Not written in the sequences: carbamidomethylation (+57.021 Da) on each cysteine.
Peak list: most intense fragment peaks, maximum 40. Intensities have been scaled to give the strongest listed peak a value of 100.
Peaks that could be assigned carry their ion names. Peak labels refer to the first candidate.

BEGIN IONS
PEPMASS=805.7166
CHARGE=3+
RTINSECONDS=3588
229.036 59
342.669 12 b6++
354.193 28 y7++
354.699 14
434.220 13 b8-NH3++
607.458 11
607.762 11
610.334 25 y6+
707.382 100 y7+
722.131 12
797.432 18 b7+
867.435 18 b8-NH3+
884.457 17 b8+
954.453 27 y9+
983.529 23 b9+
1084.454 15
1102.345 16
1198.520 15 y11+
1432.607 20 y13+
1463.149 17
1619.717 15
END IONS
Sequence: RSPNTQLSVSFDESCPPGPSPR
Certainty: strong
Molecular formula: C101H159N31O36S; Theoretical neutral mass: 2414.1285 Da; Precursor error: -0.2 ppm; Explained intensity: 65%; Cleavages seen: 8 of 21; Source protein: Neuronal tyrosine-phosphorylated phosphoinositide-3-kinase adapter 1 (NYAP1, Q6ZVC0); Location: 166-187; Measured neutral mass: 2414.128 Da; Stretches of unproven order: R1-Q6, S10-F11, D12-E13, S14-C15, P17-R22

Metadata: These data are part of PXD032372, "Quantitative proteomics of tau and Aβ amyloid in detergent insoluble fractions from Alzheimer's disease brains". The sample was sourced from Homo sapiens. The sample: material: frontal cortex; clinical group: Alzheimer's disease. Protein digestion was performed with trypsin. Fragmentation was carried out by HCD, with Orbitrap Eclipse as the instrument.